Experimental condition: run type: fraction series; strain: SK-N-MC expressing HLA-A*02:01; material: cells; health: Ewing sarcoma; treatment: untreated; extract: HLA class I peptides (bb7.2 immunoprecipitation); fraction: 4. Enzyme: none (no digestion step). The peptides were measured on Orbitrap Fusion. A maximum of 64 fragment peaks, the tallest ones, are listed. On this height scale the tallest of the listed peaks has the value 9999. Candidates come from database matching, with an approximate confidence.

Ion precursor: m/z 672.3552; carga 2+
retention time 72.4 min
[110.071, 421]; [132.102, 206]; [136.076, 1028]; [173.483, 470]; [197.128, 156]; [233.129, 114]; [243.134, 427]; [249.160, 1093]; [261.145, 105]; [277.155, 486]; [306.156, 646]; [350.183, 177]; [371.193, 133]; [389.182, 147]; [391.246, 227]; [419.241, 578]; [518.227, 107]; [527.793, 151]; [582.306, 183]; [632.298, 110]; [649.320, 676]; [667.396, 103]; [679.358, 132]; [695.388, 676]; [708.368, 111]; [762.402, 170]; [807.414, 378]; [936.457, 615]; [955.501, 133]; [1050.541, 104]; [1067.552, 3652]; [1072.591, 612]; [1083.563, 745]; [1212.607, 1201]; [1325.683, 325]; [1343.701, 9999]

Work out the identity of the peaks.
{"immonium H": 110.071, "y1": 132.102, "immonium Y": 136.076, "y2-H2O": 243.134, "a2": 249.160, "y2": 261.145, "b2": 277.155, "internal PAH": 306.156, "y3-H2O": 371.193, "internal PYQ": 389.182, "internal LPAH": 419.241, "internal PYQE": 518.227, "b5": 582.306, "y5-NH3": 632.298, "y5": 649.320, "a6": 667.396, "internal PAHIPY": 679.358, "b6": 695.388, "y6": 762.402, "b8": 955.501, "y9": 1067.552, "b9": 1083.563, "b10": 1212.607, "parent": 1343.701}

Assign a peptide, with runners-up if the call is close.
YLPAHIPYQEL - confident, 99%

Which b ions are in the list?
b2, b5, b6, b8, b9 and b10.

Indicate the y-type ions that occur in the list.
y1, y2, y5, y6 and y9.

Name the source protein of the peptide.
Cytospin-A (SPECC1L, Q69YQ0), residues 1053 to 1063 (other genes whose proteins hold it: 1).

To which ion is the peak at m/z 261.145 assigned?
The m/z 261.145 peak is y2, meaning the last 2 residues (EL), charge 1+.